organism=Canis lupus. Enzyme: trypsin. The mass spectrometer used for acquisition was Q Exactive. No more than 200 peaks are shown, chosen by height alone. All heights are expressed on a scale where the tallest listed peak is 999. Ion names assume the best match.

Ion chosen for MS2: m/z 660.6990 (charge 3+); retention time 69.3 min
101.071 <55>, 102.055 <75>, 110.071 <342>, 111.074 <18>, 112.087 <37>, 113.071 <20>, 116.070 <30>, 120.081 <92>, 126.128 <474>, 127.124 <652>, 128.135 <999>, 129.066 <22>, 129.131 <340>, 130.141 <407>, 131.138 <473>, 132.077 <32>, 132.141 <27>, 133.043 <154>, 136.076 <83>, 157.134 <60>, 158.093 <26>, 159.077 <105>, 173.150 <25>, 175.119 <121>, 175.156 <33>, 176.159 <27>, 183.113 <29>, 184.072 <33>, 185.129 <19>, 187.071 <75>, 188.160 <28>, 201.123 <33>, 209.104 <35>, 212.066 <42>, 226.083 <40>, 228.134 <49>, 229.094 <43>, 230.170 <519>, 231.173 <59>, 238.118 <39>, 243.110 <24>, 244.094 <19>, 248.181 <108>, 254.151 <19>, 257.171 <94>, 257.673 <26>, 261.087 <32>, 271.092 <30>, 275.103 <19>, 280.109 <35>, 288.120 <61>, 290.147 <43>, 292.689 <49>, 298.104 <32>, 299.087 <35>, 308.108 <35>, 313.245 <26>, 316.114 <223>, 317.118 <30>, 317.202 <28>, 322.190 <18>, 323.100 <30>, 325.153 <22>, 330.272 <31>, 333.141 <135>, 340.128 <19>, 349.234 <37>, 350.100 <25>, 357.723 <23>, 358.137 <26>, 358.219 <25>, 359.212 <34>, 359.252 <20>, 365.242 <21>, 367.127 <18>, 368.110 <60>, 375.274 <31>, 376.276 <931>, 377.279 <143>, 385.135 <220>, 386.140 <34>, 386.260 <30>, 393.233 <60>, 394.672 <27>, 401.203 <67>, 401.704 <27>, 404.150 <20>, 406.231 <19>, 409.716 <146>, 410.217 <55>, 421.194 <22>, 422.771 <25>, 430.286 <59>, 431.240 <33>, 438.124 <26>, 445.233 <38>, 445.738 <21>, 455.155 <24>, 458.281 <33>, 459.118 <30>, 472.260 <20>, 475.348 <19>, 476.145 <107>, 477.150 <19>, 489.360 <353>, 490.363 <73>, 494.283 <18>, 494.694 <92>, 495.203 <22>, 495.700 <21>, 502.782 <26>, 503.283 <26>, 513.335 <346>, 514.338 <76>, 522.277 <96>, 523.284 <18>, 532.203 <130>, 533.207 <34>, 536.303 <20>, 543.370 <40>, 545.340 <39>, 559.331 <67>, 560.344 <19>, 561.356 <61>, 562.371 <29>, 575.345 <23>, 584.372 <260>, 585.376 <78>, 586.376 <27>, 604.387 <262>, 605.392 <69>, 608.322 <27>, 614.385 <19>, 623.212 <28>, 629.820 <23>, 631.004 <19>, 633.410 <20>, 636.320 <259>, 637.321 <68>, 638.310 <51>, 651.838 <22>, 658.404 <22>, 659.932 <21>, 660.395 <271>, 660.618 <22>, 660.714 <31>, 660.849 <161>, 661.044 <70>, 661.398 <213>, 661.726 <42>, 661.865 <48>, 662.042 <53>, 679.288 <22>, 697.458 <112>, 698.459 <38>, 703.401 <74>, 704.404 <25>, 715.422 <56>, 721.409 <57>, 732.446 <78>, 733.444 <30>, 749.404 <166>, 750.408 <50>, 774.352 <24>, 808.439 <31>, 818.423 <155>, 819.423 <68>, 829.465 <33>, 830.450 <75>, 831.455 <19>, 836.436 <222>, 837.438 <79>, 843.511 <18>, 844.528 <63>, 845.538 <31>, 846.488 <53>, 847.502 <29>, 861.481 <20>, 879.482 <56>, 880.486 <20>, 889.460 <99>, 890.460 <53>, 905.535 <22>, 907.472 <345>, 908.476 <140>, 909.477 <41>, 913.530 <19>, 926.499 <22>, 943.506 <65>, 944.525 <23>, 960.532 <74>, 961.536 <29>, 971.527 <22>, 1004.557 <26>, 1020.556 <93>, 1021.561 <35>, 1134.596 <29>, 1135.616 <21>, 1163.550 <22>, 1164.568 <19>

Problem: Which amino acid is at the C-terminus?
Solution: Lysine, K.

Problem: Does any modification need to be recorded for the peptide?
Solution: The answer is yes: a TMT 6/10/11-plex tag on the N-terminus and a TMT 6/10/11-plex tag on K13.

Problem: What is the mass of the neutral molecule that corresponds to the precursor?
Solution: Using (m/z − 1.00728) × 3, the mass is 1979.075 Da.

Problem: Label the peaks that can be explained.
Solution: 376.276 -> y_1 +K(tmt), 489.360 -> y_2 +I, 604.387 -> y_3 +D, 732.446 -> y_4 +Q, 846.488 -> y_5 +N, 960.532 -> y_6 +N, 393.233 -> b_1 +(tmt)-Y, 522.277 -> b_2 +E, 636.320 -> b_3 +N, 749.404 -> b_4 +L, 836.436 -> b_5 +S, 907.472 -> b_6 +A, 1020.556 -> b_7 +I, 1134.596 -> b_8 +N, 359.252 -> y_1-NH3, 586.376 -> y_3-H2O, 715.422 -> y_4-NH3, 357.723 -> y_4-H2O^2, 829.465 -> y_5-NH3, 943.506 -> y_6-NH3, 472.260 -> y_6-NH3^2, 818.423 -> b_5-H2O, 889.460 -> b_6-H2O, 365.242 -> a_1, 494.283 -> a_2, 608.322 -> a_3, 721.409 -> a_4, 808.439 -> a_5, 879.482 -> a_6, 358.137 -> internal-NQD, 101.071 -> Q immonium, 102.055 -> E immonium, 136.076 -> Y immonium, 230.170 -> tag ion, 126.128 -> reporter ion, 127.124 -> reporter ion, 128.135 -> reporter ion, 129.131 -> reporter ion, 130.141 -> reporter ion, 131.138 -> reporter ion, 132.141 -> reporter ion iso1, 231.173 -> tag ion iso1, 377.279 -> y_1 iso1, 490.363 -> y_2 iso1, 523.284 -> b_2 iso1, 605.392 -> y_3 iso1, 637.321 -> b_3 iso1, 733.444 -> y_4 iso1, 750.408 -> b_4 iso1, 819.423 -> b_5-H2O iso1, 837.438 -> b_5 iso1, 880.486 -> a_6 iso1, 890.460 -> b_6-H2O iso1, 908.476 -> b_6 iso1, 909.477 -> b_6 iso2, 961.536 -> y_6 iso1, 1021.561 -> b_7 iso1

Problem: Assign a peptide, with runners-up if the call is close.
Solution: (tmt)-YENLSAINNQDIK(tmt)
Certainty: 99%

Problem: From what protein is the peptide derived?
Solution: Ig-like domain-containing protein (A0A8C0Q5S7), residues 19 to 31 (not unique: other genes encoding it, 3).

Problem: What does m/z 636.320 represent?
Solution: mz=636.320; ion=b_3; description=the first 3 residues (YEN), charge 1+

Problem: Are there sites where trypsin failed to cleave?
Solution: No site was missed.